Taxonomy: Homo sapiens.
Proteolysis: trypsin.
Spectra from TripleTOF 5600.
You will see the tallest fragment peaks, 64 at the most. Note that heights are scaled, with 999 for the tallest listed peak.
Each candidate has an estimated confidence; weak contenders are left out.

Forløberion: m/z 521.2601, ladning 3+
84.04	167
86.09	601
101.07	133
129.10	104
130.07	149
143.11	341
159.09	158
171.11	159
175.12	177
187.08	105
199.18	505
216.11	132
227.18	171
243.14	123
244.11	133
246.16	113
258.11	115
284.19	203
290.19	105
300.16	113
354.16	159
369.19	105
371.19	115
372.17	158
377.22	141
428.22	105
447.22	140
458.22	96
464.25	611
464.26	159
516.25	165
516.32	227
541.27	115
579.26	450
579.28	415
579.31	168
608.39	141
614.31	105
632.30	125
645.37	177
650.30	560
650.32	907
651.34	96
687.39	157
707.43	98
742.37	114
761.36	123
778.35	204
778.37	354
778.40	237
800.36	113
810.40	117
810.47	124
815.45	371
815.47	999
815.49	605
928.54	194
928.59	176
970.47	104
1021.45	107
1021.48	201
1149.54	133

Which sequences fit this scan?
GILEQGWQADSTTR
Confidence: very high, 99%
Close rivals: none in contention

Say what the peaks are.
Imm-L/I: 86.09
Imm-Q: 101.07
Imm-W: 159.09
b2+: 171.11
y1+: 175.12
b3+: 284.19
int. LEQ: 371.19
y3+: 377.22
int. LEQG: 428.22
y4-NH3+: 447.22
y4+: 464.25
y5+: 579.28
y6-H2O+: 632.30
y6+: 650.32
y7-NH3+: 761.36
y7+: 778.37
y9+: 1021.48
y10+: 1149.54

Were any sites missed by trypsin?
Zero missed sites.